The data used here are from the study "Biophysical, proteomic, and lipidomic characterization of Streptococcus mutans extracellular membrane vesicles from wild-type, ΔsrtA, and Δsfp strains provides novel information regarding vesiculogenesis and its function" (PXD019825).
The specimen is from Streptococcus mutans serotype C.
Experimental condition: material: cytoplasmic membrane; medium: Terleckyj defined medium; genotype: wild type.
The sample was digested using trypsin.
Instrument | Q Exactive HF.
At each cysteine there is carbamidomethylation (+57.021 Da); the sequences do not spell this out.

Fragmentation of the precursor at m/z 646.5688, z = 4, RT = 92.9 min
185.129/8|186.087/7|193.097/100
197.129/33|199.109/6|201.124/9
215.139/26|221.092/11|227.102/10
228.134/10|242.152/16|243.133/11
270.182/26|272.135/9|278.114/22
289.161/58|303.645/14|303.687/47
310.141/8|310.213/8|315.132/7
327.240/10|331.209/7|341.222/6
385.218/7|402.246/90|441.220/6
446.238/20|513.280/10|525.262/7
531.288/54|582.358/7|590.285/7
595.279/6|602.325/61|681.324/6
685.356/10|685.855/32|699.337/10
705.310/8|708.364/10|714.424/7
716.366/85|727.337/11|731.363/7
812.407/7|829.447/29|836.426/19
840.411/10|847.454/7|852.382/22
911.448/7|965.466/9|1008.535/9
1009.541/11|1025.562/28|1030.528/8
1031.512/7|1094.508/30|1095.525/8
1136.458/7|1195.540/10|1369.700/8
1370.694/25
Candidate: GYGIMNHTFDKYMPVINAEIGGR
Probability correct: 90%
PTMs: none
Cleavages seen: 9 of 22
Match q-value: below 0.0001
From protein: Large ribosomal subunit assembly factor BipA (typA, A0AAX1JZJ9)
Position in protein: 466-488
Measured neutral mass: 2582.246 Da
Matched peaks: {"289.161": "y3+", "402.246": "y4+", "531.288": "y5+", "602.325": "y6+", "716.366": "y7+", "829.447": "y8+", "1031.512": "y18++", "221.092": "b2+", "278.114": "b3+", "272.135": "y3-NH3+", "385.218": "y4-NH3+", "513.280": "y5-H2O+", "699.337": "y7-NH3+", "193.097": "a2+", "186.087": "int(NA)", "197.129": "int(PV)", "215.139": "int(EI-CO)", "228.134": "int(IN)", "243.133": "int(EI)", "310.213": "int(PVI)", "315.132": "int(NAE)"}